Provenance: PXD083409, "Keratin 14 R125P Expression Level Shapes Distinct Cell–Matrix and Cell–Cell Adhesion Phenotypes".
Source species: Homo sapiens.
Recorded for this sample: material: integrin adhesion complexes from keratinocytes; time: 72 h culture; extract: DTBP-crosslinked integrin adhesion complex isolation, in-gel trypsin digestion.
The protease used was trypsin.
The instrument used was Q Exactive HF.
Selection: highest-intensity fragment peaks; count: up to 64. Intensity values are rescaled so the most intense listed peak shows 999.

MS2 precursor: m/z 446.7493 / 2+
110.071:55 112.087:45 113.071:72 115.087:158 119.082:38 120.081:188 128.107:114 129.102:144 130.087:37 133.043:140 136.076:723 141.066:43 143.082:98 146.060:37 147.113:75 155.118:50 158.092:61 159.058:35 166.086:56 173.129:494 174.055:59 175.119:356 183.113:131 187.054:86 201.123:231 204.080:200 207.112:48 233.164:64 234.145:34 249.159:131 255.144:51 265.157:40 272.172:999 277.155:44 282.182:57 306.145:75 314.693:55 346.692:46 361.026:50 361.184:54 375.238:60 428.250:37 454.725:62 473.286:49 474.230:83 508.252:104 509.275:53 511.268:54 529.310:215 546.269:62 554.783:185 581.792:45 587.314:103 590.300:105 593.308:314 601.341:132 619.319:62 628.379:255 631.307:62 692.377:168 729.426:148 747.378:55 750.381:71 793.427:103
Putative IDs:
1) VTVM(+15.99)ASLR 99%
PTMs: oxidation on M4; Chemical formula: C37H69N11O12S; Theoretical neutral mass: 891.4848 Da; Error: -0.8 ppm; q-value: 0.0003; Source protein: DNA-dependent protein kinase catalytic subunit (PRKDC, P78527); Residues: 3726-3733; Species: Homo sapiens; Measured neutral mass: 891.484 Da
Fragment ions:
110.071 55 ?
112.087 45 immonium R-NH3
113.071 72 ?
115.087 158 ?
119.082 38 ?
120.081 188 ?
128.107 114 ?
129.102 144 ?
130.087 37 ?
133.043 140 ?
136.076 723 ?
141.066 43 ?
143.082 98 ?
146.060 37 ?
147.113 75 ?
155.118 50 ?
158.092 61 y1-NH3
159.058 35 ?
166.086 56 ?
173.129 494 a2
174.055 59 ?
175.119 356 y1
183.113 131 b2-H2O
187.054 86 ?
201.123 231 b2
204.080 200 ?
207.112 48 ?
233.164 64 ?
234.145 34 ?
249.159 131 ?
255.144 51 ?
265.157 40 ?
272.172 999 ?
277.155 44 ?
282.182 57 b3-H2O
306.145 75 ?
314.693 55 y6-CH4SO++
346.692 46 y6++
361.026 50 ?
361.184 54 ?
375.238 60 y3
428.250 37 ?
454.725 62 ?
473.286 49 ?
474.230 83 ?
508.252 104 ?
509.275 53 ?
511.268 54 ?
529.310 215 y5-CH4SO
546.269 62 ?
554.783 185 ?
581.792 45 ?
587.314 103 ?
590.300 105 ?
593.308 314 y5
601.341 132 ?
619.319 62 ?
628.379 255 y6-CH4SO
631.307 62 ?
692.377 168 y6
729.426 148 y7-CH4SO
747.378 55 ?
750.381 71 ?
793.427 103 y7